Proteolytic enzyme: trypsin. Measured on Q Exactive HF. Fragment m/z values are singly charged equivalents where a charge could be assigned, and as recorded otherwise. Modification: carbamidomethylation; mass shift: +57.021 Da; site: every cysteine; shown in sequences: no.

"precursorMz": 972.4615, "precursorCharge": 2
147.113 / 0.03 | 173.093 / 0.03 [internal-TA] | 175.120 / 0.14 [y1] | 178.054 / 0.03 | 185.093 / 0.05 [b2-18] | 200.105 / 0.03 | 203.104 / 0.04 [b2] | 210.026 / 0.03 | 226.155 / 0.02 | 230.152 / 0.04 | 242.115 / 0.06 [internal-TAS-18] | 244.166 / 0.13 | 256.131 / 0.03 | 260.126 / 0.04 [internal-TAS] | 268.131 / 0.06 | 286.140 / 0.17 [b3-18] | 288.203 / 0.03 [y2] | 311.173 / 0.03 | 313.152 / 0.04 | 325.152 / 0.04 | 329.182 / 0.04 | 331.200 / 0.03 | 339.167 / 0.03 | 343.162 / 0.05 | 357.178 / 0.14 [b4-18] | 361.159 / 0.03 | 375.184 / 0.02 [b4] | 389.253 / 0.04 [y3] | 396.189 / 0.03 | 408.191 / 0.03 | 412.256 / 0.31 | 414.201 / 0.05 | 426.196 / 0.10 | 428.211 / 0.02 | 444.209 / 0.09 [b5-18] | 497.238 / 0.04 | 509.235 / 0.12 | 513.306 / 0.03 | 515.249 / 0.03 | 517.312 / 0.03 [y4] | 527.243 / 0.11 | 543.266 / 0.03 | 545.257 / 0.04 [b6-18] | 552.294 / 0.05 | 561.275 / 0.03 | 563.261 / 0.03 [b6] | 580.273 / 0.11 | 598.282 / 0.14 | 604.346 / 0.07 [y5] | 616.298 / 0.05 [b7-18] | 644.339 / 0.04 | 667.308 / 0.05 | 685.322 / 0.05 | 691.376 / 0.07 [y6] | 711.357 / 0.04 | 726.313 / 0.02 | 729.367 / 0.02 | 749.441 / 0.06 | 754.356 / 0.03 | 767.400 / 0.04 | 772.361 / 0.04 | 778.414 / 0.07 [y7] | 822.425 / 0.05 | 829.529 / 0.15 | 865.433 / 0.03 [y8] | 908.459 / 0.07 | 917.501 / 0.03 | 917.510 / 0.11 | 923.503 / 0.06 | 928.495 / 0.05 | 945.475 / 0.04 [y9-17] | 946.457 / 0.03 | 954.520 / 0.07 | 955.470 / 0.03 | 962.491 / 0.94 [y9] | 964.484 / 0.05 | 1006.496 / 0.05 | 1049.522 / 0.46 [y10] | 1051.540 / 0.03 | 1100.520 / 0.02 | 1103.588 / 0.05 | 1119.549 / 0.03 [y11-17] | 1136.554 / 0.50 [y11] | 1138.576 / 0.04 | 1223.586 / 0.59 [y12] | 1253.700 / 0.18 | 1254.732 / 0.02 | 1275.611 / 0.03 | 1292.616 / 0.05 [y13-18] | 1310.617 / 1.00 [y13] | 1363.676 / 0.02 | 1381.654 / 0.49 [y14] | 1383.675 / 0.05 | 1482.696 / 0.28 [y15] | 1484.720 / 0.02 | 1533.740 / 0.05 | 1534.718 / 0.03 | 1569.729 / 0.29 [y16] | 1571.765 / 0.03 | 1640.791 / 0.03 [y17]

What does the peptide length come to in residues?
Residue count: 20.

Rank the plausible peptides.
1) TTTASTASSSSPSSSSQTIR (confident, 99%)

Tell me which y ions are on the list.
y1, y2, y3, y4, y5, y6, y7, y8, y9, y10, y11, y12, y13, y14, y15, y16 and y17.